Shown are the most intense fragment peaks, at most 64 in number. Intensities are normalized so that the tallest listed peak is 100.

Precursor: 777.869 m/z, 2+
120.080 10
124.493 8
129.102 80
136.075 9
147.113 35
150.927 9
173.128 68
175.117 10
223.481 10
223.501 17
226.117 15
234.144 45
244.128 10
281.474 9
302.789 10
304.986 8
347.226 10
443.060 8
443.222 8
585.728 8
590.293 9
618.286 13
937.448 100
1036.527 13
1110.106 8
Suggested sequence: KDSGMVPMTGFTQR
Est. probability: 90%
PTMs: none; Matched intensity: 34%; Bond coverage: 4 of 13; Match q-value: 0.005; From protein: Muskelin (Mkln1, O89050); Protein positions: 504-517; Organism: Mus musculus; Neutral mass: 1553.723 Da; Residues the ladder does not order: K1-D2, S3-M5, P7-Q13
Annotation: 120.080: F immonium; 175.117: y1; 226.117: b2-H2O; 244.128: b2; 590.293: y5-H2O; 618.286: b6; 937.448: y8; 1036.527: y9

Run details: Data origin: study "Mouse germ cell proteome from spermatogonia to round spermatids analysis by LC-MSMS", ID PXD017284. The sample originates from Mus musculus. Sample conditions: material: male germ cells; fraction: fraction 4. Cleavage enzyme: trypsin. Instrument used: Q Exactive HF. Fragmentation used: HCD.